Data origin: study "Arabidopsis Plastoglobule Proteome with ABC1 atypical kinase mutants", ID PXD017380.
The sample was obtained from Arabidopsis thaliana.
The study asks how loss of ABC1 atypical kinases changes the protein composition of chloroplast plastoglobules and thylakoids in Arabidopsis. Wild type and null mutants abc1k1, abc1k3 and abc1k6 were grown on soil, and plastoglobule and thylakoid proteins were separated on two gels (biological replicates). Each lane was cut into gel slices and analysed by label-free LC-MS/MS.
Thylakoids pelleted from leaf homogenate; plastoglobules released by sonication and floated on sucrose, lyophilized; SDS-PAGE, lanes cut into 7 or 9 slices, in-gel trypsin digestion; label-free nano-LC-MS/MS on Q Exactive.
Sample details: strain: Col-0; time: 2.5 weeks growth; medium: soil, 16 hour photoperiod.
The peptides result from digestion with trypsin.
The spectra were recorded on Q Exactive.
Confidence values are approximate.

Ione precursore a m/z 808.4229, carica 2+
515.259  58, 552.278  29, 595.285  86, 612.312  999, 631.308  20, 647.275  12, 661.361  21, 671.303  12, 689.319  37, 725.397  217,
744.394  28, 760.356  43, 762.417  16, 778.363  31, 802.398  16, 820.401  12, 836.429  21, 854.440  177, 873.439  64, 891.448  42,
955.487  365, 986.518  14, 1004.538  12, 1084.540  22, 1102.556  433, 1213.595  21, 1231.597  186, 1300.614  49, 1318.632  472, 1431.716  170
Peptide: AILSEFTEIPPENR (prob. 99%)
Modifications: none
Monoisotopic mass: 1614.8253 Da
Mass error: +3.7 ppm
Matched intensity: 94%
Measured neutral mass: 1614.831 Da
Fragment assignments: y4 at 515.259, y5 at 612.312, y6 at 725.397, y7 at 854.440, y8 at 955.487, y9 at 1102.556, y10 at 1231.597, y11 at 1318.632, y12 at 1431.716, b6 at 661.361, b8 at 891.448, b9 at 1004.538, y5-NH3 at 595.285, y7-H2O at 836.429, y9-H2O at 1084.540, y10-H2O at 1213.595, y11-H2O at 1300.614, b7-H2O at 744.394, b8-H2O at 873.439, b9-H2O at 986.518